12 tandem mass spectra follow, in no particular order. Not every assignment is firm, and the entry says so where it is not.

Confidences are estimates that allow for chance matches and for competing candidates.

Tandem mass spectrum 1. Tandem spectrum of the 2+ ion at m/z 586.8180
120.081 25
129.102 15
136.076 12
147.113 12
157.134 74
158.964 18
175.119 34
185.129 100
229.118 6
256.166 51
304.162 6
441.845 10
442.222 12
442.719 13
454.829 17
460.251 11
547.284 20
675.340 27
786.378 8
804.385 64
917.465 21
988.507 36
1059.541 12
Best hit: LAAIQ(deam)QSGVER - 0.98
Precursor mass error: +1.5 ppm
Matched intensity: 78%
Order not fixed by the main ion series: G8-V9
Peak annotations:
ion	m/z
a2	157.134
y1	175.119
b2	185.129
internal VE	229.118
b3	256.166
y2	304.162
y4	460.251
y5	547.284
y6	675.340
y7-H2O	786.378
y7	804.385
y8	917.465
y9	988.507
y10	1059.541

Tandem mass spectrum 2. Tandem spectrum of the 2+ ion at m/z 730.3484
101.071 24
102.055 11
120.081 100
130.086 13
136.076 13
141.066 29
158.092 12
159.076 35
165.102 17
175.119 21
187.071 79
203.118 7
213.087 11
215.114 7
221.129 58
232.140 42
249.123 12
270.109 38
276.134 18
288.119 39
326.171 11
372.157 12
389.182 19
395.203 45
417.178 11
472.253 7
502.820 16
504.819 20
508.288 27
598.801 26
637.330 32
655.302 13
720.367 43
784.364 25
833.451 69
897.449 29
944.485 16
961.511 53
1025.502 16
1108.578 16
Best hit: GETFQLM(ox)ELYGR - 0.99
Precursor mass error: +0.6 ppm
Matched intensity: 82%
Peptide ends: one end was not made by the enzyme
Order not fixed by the main ion series: G1-E2
Peak annotations:
ion	m/z
Q immonium	101.071
E immonium	102.055
F immonium	120.081
Y immonium	136.076
y1-NH3	158.092
a2	159.076
y1	175.119
b2	187.071
y2-NH3	215.114
internal TF-CO	221.129
y2	232.140
internal TF	249.123
b3-H2O	270.109
internal FQ	276.134
b3	288.119
internal QLM(ox)	389.182
y3	395.203
b4-H2O	417.178
y4	508.288
y5	637.330
y6-CH4SO	720.367
y6	784.364
y7-CH4SO	833.451
y7	897.449
y8-CH4SO	961.511
y8	1025.502
y9-CH4SO	1108.578

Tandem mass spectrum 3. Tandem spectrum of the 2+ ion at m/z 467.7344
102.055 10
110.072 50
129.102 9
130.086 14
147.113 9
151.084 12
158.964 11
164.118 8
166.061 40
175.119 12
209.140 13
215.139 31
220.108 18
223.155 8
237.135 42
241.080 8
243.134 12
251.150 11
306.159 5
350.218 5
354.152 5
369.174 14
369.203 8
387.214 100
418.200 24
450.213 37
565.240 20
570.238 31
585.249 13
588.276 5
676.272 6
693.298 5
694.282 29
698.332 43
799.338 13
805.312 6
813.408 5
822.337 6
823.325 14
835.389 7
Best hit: VHLTDAEK, carrying a sodium ion in place of a proton (+21.982 Da) at an undetermined site - 0.90
Peak annotations:
ion	m/z
H immonium	110.072
y1-H2O	129.102
y1-NH3	130.086
y1	147.113
a2	209.140
b2	237.135
b3	350.218
y3	369.174
y7^2	418.200
y5	585.249
y6	698.332
y7	835.389

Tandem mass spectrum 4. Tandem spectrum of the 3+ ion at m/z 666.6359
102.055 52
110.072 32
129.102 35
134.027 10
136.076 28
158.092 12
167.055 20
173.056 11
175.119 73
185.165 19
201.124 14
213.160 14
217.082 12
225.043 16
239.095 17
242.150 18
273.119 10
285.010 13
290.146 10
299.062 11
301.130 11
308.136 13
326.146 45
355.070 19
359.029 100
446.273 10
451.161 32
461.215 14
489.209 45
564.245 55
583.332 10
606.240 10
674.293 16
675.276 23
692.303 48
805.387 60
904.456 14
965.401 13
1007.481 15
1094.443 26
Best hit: TSHYPYSEEVLQ(deam)LC(cam)DR - 0.75; else none of these - 0.25
Peak annotations:
ion	m/z
E immonium	102.055
H immonium	110.072
Y immonium	136.076
y1-NH3	158.092
y1	175.119
internal VL-CO	185.165
internal VL	213.160
y3-NH3^2	217.082
y2-NH3	273.119
y2	290.146
internal HY	301.130
b3-H2O	308.136
b3	326.146
a4	461.215
b4	489.209
internal PYSEE	606.240
y5-H2O	674.293
y5-NH3	675.276
y5	692.303
y6	805.387
y7	904.456
b8	965.401
b9	1094.443

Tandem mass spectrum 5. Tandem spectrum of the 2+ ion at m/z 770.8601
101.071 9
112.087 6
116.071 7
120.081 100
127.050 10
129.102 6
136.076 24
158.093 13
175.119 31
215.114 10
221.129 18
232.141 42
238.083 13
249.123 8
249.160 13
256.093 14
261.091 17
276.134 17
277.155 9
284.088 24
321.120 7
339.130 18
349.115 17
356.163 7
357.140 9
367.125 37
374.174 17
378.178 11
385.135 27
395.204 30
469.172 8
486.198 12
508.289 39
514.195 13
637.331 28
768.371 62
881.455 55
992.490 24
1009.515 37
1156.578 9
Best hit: N(-nh3)GETFQLMELYGR - 0.70; else none of these - 0.30
Peak annotations:
ion	m/z
Q immonium	101.071
R-NH3 immonium	112.087
F immonium	120.081
a2	127.050
Y immonium	136.076
y1-NH3	158.093
y1	175.119
y2-NH3	215.114
internal TF-CO	221.129
y2	232.141
internal TF	249.123
internal LY-CO	249.160
a3	256.093
internal ME	261.091
internal FQ	276.134
internal LY	277.155
b3	284.088
internal LME-H2O	356.163
a4	357.140
b4-H2O	367.125
internal LME	374.174
y3-NH3	378.178
b4	385.135
y3	395.204
y4	508.289
b5-H2O	514.195
y5	637.331
y6	768.371
y7	881.455
y8-NH3	992.490
y8	1009.515
y9	1156.578

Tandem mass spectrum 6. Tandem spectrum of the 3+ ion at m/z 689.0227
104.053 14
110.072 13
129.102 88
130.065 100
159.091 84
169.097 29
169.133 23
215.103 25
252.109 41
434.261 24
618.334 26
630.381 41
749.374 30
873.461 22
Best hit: NHPAVVMWSVANEPVSSLK - 0.90
Precursor mass error: +0.0 ppm
Matched intensity: 74%
Protein match: Beta-glucuronidase (Gusb, P06760)
Location: 435-453
Order not fixed by the main ion series: N1-H2, P3-V6, W8-A11, N12-E13, P14-V15, S16-K19
Peak annotations:
ion	m/z
M immonium	104.053
H immonium	110.072
y1-H2O	129.102
W immonium	159.091
internal PA	169.097
b2	252.109
y4	434.261
b6	618.334
y6	630.381
b7	749.374
y8	873.461

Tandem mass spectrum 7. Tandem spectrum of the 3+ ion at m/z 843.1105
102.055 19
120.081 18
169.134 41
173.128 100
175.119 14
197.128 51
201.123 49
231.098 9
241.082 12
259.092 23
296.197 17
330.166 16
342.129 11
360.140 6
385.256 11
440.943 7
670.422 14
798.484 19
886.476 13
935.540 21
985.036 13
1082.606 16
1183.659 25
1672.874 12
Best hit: SLEETPVVFENVTFHQATILPR - 0.99
Precursor mass error: -0.9 ppm
Matched intensity: 96%
Protein match: Fatty acid synthase (Fasn, P12785)
Location: 906-927
Peptide ends: one end was not made by the enzyme
Order not fixed by the main ion series: S1-L2, E4-V7, F9-V12, A17-I19, L20-P21
Peak annotations:
ion	m/z
E immonium	102.055
F immonium	120.081
internal PV-CO	169.134
a2	173.128
y1	175.119
internal PV	197.128
b2	201.123
internal ET	231.098
internal EE-H2O	241.082
internal EE	259.092
internal PVV	296.197
b3	330.166
internal EET-H2O	342.129
internal EET	360.140
y3	385.256
y6	670.422
y7	798.484
y15^2	886.476
y8	935.540
y9	1082.606
y10	1183.659
y14	1672.874

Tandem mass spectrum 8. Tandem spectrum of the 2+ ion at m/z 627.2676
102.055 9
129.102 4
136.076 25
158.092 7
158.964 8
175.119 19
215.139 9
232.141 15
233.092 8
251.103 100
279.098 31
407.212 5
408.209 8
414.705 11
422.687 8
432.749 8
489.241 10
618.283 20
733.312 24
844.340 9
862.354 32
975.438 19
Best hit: DYLEDQ(deam)QEGR - 0.90; else DYLEDQQ(deam)EGR - 0.05
Positional isomers that this scan does not fully resolve.
Precursor mass error: -0.1 ppm
Matched intensity: 82%
Protein match: Squalene synthase (Fdft1, Q02769)
Location: 219-228
Order not fixed by the main ion series: D1-Y2, Q7-E8
Peak annotations (top candidate):
ion	m/z
E immonium	102.055
Y immonium	136.076
y1-NH3	158.092
y1	175.119
y2	232.141
a2	251.103
b2	279.098
y4	489.241
y5	618.283
y6	733.312
y7-H2O	844.340
y7	862.354
y8	975.438

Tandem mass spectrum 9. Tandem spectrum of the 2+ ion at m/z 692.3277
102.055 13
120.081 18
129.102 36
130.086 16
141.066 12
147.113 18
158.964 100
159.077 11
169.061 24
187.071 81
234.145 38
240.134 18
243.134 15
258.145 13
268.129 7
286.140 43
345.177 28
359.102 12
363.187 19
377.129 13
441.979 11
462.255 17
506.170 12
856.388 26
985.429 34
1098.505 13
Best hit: EGVIEC(cam)SFVQ(deam)SK - 0.99
Precursor mass error: +1.5 ppm
Matched intensity: 73%
Order not fixed by the main ion series: E1-G2, C6-F8
Peak annotations:
ion	m/z
a1	102.055
F immonium	120.081
y1-H2O	129.102
y1-NH3	130.086
y1	147.113
a2	159.077
b2-H2O	169.061
b2	187.071
y2	234.145
internal IE	243.134
a3	258.145
b3-H2O	268.129
b3	286.140
y3-H2O	345.177
y3	363.187
y4	462.255
y7	856.388
y8	985.429
y9	1098.505

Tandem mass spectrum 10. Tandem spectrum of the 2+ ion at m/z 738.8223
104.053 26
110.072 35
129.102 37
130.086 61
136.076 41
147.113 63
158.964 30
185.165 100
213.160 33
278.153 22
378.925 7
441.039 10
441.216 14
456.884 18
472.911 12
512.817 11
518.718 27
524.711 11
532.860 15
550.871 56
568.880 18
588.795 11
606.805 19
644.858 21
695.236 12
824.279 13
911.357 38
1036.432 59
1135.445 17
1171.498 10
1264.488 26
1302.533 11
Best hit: LVESHGFEDYMK and a sodium ion in place of a proton (+21.982 Da), position not fixed by the fragments - 0.90
Protein match: Fatty acid-binding protein 5 (Fabp5, P55053)
Location: 13-24
Peak annotations:
ion	m/z
M immonium	104.053
H immonium	110.072
y1-H2O	129.102
y1-NH3	130.086
Y immonium	136.076
y1	147.113
a2	185.165
b2	213.160
y2	278.153
y3	441.216
b9^2	518.718
y8^2	524.711
y7	911.357
b9	1036.432
y9	1135.445
y10	1264.488

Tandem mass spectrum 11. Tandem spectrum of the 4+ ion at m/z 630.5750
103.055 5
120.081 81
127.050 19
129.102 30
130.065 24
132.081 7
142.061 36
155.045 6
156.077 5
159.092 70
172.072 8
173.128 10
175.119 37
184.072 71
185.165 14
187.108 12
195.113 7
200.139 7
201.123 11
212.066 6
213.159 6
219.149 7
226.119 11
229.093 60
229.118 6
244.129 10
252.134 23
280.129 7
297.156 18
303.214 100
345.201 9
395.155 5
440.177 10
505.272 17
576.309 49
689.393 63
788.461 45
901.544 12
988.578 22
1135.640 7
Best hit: (cam)-GNLDVDKLNGDWFSIVLASDKR - 0.30; else none of these - 0.70
Peak annotations:
ion	m/z
F immonium	120.081
W immonium	159.092
internal NG	172.072
internal SI-CO	173.128
y1	175.119
internal IV-CO	185.165
internal SI	201.123
b2-NH3	212.066
internal IV	213.159
b2	229.093
internal LD	229.118
internal DK	244.129
y2	303.214
y6^2	345.201
b4-NH3	440.177
y4	505.272
y5	576.309
y6	689.393
y7	788.461
y8	901.544
y9	988.578
y10	1135.640

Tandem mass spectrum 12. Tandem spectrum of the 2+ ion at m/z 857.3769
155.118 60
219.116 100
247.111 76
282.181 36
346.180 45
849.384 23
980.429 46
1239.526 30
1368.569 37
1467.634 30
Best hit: M(ox)VVEC(cam)VMNN(deam)AIC(cam)TR - 0.50; else M(ox)VVEC(cam)VMN(deam)NAIC(cam)TR - 0.35; else none of these - 0.15
Positional isomers that this scan does not fully resolve.
Protein match: Fatty acid-binding protein 5 (Fabp5, P55053)
Location: 116-129
Peak annotations (top candidate):
ion	m/z
a2	219.116
b2	247.111
b3-CH4SO	282.181
b3	346.180
y7	849.384
y8	980.429
y10	1239.526
y11	1368.569
y12	1467.634

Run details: The origin of the sample is Rattus norvegicus. The proteins were cleaved with trypsin.